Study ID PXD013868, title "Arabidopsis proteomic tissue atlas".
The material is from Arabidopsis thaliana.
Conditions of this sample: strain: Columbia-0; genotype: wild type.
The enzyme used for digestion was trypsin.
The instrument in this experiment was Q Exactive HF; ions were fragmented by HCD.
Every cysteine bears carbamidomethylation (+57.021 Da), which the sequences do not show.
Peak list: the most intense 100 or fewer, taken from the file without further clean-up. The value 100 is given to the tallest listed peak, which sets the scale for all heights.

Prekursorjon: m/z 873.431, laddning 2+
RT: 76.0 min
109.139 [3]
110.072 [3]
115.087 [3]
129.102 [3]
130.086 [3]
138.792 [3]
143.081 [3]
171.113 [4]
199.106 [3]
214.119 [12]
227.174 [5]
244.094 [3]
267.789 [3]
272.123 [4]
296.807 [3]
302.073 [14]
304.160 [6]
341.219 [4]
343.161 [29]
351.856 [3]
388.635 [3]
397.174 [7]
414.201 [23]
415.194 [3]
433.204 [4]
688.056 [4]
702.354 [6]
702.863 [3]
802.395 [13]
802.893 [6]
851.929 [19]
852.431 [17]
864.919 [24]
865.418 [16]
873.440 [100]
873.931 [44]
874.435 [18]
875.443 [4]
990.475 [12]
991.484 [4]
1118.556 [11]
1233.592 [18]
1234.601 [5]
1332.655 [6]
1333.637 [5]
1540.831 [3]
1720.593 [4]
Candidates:
1. (+43.01)-VAEAVDKDELTVEER 85%
PTMs: carbamylation on the N-terminus | Calculated mass: 1744.8479 Da | Matched intensity: 43% | Observed mass: 1744.847 Da
Fragment matches: a1 = 115.09, b1 = 143.08, internal-AV = 171.11, b2 = 214.12, internal-AEA = 272.12, y2 = 304.16, b3 = 343.16, b4 = 414.20, y3-H2O = 415.19, y3 = 433.20, y12^2+ = 702.35, y14^2+ = 802.40, y14^2+ 13C = 802.89, precursor-NH3^2+ = 864.92, precursor-NH3^2+ 13C = 865.42, y8 = 990.48, y8 13C = 991.48, y9 = 1118.56, y10 = 1233.59, y10 13C = 1234.60, y11 = 1332.66